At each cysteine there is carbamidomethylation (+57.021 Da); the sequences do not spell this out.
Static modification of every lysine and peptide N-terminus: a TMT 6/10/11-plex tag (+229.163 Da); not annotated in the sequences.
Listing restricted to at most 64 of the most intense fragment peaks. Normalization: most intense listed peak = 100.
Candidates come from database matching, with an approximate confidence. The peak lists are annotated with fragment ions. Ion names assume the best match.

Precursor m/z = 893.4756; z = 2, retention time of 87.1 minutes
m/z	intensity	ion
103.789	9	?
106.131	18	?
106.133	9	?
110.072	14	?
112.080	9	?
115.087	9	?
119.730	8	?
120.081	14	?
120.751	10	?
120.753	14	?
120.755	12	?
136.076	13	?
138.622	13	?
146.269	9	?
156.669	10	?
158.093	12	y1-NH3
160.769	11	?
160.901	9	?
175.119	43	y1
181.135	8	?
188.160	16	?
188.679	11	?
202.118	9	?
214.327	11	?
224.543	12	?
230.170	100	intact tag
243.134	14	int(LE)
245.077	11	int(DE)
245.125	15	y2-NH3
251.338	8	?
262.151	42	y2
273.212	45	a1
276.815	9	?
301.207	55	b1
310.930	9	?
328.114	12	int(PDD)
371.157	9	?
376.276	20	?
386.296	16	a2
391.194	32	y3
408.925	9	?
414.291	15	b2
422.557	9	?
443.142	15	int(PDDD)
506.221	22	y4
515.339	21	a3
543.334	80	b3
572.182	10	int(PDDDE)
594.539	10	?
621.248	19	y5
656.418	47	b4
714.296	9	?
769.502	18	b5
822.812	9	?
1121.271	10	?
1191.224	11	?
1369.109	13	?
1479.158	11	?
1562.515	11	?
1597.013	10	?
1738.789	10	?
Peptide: ALELLALPDDDESR
Estimated confidence: 99%
Not ruled out: n/a
PTMs: only the fixed ones
Chemical formula: C74[13C]4H129N18[15N]O28
Monoisotopic mass: 1784.9359 Da
Share of listed intensity explained: 60%
Backbone bonds with an ion: 10 of 13
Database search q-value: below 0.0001
Protein match: 18S rRNA (guanine-N(7))-methyltransferase (Dmel\CG10903, Q9VHW6)
Location: 40-53
Observed mass: 1784.937 Da
Order not shown by the fragments: A6-D9

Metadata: Sample organism: Drosophila melanogaster. Digestion of the proteins employed trypsin. The fragments were produced by HCD.